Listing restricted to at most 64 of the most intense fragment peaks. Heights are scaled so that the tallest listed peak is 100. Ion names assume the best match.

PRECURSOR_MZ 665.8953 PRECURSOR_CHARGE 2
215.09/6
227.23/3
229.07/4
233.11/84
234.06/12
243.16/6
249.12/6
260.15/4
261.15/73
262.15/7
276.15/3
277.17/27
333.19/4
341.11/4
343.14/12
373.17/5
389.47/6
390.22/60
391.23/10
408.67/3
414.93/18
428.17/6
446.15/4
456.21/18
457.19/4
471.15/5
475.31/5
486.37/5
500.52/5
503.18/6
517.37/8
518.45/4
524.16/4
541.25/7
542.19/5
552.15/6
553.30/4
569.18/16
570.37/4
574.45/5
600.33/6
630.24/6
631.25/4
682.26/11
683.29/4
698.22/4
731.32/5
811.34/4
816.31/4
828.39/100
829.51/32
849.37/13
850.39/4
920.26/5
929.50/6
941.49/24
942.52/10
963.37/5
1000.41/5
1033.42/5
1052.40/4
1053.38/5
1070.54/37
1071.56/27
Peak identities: {"233.11": "a(2)", "260.15": "y(2)", "261.15": "b(2)", "390.22": "b(3)", "391.23": "b(3) iso1", "414.93": "y(7) 2+", "475.31": "a(4)", "486.37": "y(4)", "503.18": "b(4)", "811.34": "y(7)-NH3", "828.39": "y(7)", "829.51": "y(7) iso1", "941.49": "y(8)", "942.52": "y(8) iso1", "1070.54": "y(9)", "1071.56": "b(9)"}
Proposed peptides:
- IFELPMNLLLK: very strong, 99%
Modified residues: none; Formula: C64H107N13O15S; Calculated monoisotopic mass: 1329.7730 Da; Precursor error: +2.3 ppm; Matched intensity: 62%; Backbone bonds with an ion: 5 of 10; Residues the ladder does not order: I1-F2, P5-N7, L10-K11

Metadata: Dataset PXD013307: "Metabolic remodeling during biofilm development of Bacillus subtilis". The sample is from Bacillus subtilis subsp. subtilis NCIB 3610 = ATCC 6051 = DSM 10. Recorded for this sample: strain: NCIB 3610; material: pellicle biofilm cells; time: 32 h. Protease for the digest: trypsin. The spectra were recorded with HCD fragmentation. Fragments were measured at unit resolution, so match them within 0.5 m/z.